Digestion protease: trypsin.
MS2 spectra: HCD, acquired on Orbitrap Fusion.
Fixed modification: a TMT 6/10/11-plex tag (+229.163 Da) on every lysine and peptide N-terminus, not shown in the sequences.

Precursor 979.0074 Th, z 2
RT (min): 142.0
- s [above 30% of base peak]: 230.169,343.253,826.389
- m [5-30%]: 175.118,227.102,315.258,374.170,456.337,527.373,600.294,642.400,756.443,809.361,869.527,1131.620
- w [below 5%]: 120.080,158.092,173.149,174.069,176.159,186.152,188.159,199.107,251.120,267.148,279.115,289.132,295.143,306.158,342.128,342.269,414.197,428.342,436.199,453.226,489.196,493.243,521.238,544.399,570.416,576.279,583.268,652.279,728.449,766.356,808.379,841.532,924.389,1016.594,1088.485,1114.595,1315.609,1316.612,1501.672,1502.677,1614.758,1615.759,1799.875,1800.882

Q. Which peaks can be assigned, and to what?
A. imm. F 120.08 | y1-NH3 158.09 | y1 175.12 | internal-PE-CO 199.11 | internal-PE 227.10 | intact tag 230.17 | internal-FM-CO 251.12 | internal-FF-CO 267.15 | internal-FM 279.12 | y2-NH3 289.13 | internal-FF 295.14 | y2 306.16 | a1 315.26 | internal-DPE 342.13 | b1 343.25 | internal-PEF 374.17 | internal-IADN 414.20 | a2 428.34 | y3-NH3 436.20 | y3 453.23 | b2 456.34 | internal-FDPE 489.20 | internal-PEFF 521.24 | b3 527.37 | y4-NH3 583.27 | y4 600.29 | b4 642.40 | internal-PEFFM 652.28 | a5 728.45 | b5 756.44 | y6-H2O 808.38 | y6-NH3 809.36 | y6 826.39 | a6 841.53 | b6 869.53 | y7-NH3 924.39 | b7 1016.59 | y8 1088.49 | b8-NH3 1114.60 | b8 1131.62 | y10 1315.61 | y10+i 1316.61 | y12 1501.67 | y12+i 1502.68 | y13 1614.76 | y13+i 1615.76

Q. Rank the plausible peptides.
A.
1) IIADNIFDPEFFMR (0.99)

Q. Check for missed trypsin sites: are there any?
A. No missed sites.